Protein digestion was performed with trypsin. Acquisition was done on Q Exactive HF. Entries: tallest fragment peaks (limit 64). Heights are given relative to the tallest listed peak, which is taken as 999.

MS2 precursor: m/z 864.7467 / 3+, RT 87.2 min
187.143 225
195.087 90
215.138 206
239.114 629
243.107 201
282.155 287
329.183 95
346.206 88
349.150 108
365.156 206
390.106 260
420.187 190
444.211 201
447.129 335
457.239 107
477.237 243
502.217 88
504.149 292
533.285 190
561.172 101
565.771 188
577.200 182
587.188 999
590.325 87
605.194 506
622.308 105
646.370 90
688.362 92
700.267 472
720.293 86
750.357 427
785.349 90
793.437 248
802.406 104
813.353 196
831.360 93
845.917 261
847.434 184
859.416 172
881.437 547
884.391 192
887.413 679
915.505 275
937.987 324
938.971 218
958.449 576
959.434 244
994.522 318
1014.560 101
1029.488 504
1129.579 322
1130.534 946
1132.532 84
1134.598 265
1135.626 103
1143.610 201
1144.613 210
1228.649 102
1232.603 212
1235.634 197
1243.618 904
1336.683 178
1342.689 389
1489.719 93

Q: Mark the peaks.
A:
- 187.143: TL-CO internal
- 215.138: TL internal
- 239.114: b2
- 329.183: GGTL internal
- 349.150: SNF internal
- 390.106: b3
- 420.187: ASNF internal
- 444.211: y7++
- 447.129: b4
- 477.237: y4
- 504.149: b5
- 565.771: y10++
- 577.200: a6
- 587.188: b6-H2O
- 590.325: y5
- 605.194: b6
- 622.308: y11++
- 700.267: b7-H2O
- 750.357: y6
- 802.406: y14++
- 813.353: b8-H2O
- 831.360: b8
- 845.917: y15++
- 881.437: y16++
- 884.391: b9-H2O
- 887.413: y7
- 937.987: y17++
- 958.449: y8
- 994.522: y18++
- 1029.488: y9
- 1130.534: y10
- 1243.618: y11
- 1342.689: y12

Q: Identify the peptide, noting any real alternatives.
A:
1. HTC[Trioxidation]GGTLIASNFVLTAAHC[Carbamidomethyl]ISNTR - 90%